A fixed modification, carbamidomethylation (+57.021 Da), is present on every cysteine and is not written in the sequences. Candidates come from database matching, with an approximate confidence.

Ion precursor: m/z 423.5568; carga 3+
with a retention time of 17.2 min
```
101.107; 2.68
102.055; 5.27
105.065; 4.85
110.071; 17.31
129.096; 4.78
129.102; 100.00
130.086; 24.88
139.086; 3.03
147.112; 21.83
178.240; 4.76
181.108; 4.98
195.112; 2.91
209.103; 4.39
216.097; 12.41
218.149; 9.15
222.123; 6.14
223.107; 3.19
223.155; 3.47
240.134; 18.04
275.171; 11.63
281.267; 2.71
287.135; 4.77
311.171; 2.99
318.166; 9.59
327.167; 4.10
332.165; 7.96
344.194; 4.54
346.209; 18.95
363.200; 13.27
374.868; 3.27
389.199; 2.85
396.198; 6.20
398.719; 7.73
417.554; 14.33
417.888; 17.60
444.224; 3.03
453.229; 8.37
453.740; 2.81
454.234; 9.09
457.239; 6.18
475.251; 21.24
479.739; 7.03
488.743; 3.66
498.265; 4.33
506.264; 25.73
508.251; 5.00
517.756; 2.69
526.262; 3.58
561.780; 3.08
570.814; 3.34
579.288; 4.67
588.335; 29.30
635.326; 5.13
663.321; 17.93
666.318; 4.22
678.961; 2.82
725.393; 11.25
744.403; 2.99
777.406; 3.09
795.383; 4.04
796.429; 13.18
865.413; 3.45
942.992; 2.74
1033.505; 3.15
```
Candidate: EKSQAHIEAGAK
Assignment confidence: 0.99
Modified residues: none
Elemental formula: C53H89N17O19
Theoretical neutral mass: 1267.6521 Da
Precursor error: -2.7 ppm
Share of listed intensity explained: 81%
Bonds covered: 9 of 11
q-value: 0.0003
Precursor neutral mass: 1267.649 Da
Peak labels: 147.112 is y1; 218.149 is y2; 275.171 is y3; 346.209 is y4; 475.251 is y5; 588.335 is y6; 725.393 is y7; 363.200 is y7²⁺; 796.429 is y8; 398.719 is y8²⁺; 506.264 is y10²⁺; 526.262 is b10²⁺; 561.780 is b11²⁺; 129.102 is y1-H2O; 130.086 is y1-NH3; 457.239 is y5-H2O; 453.740 is y9-H2O²⁺; 454.234 is y9-NH3²⁺; 240.134 is b2-H2O; 327.167 is b3-H2O; 663.321 is b6-H2O; 332.165 is b6-H2O²⁺; 389.199 is b7-NH3²⁺; 453.229 is b8-H2O²⁺; 488.743 is b9-H2O²⁺; 1033.505 is b10-H2O; 102.055 is a1; 417.554 is precursor-H2O³⁺; 181.108 is internal AH-CO; 209.103 is internal AH; 216.097 is internal SQ; 287.135 is internal SQA; 344.194 is internal KSQ; 101.107 is K immonium; 110.071 is H immonium; 417.888 is precursor-H2O³⁺ 13C

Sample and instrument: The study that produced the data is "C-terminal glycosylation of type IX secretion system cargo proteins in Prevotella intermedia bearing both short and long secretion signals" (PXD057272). Sample origin: Prevotella intermedia ATCC 25611 = DSM 20706. Sample conditions: strain: ATCC 25611; medium: brain-heart infusion and tryptic soy broth with hemin, vitamin K and cysteine; time: 24 h growth. Peptides were produced with trypsin as the protease. Instrument: Orbitrap Fusion Lumos; fragmentation: HCD.